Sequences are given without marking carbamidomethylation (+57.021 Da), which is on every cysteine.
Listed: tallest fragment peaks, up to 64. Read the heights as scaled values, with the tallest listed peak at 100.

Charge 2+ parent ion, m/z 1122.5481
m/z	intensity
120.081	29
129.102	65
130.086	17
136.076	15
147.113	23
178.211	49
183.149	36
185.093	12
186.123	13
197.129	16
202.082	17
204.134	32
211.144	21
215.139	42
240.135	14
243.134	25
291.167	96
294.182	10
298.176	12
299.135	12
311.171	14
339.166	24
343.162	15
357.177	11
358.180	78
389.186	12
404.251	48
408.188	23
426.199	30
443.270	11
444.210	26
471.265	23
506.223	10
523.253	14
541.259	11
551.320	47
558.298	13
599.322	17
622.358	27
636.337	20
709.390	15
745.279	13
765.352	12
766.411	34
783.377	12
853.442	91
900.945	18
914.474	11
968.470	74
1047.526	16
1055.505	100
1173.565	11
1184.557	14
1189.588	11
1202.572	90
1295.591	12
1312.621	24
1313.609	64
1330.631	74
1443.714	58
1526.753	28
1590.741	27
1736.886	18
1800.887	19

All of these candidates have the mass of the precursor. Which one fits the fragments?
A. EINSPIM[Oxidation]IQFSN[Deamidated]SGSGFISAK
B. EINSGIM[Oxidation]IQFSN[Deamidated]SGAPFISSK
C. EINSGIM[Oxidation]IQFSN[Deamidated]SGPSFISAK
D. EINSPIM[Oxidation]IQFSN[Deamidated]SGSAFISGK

D = EINSPIM[Oxidation]IQFSN[Deamidated]SGSAFISGK.

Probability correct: 0.99
Assigned peaks: 120.08: immonium F, 129.10: y1-18, 130.09: y1-17, 147.11: y1, 183.15: int PI-28, 185.09: int SP, 186.12: y2-18, 202.08: int NS, 204.13: y2, 211.14: int PI, 215.14: a2, 243.13: b2, 291.17: y3, 298.18: int SPI, 299.14: int NSP, 339.17: b3-18, 357.18: b3, 358.18: int PIM[Oxidation], 389.19: int M[Oxidation]IQ, 404.25: y4, 426.20: b4-18, 444.21: b4, 471.27: int PIM[Oxidation]I, 523.25: b5-18, 541.26: b5, 551.32: y5, 599.32: int PIM[Oxidation]IQ, 622.36: y6, 636.34: b6-18, 709.39: y7, 766.41: y8, 783.38: b7-18, 853.44: y9, 900.95: y17^2+, 914.47: b8, 968.47: y10, 1055.51: y11, 1184.56: y12-18, 1189.59: b10, 1202.57: y12, 1312.62: y13-18, 1313.61: y13-17, 1330.63: y13, 1443.71: y14, 1526.75: y15-64, 1590.74: y15, 1736.89: y17-64, 1800.89: y17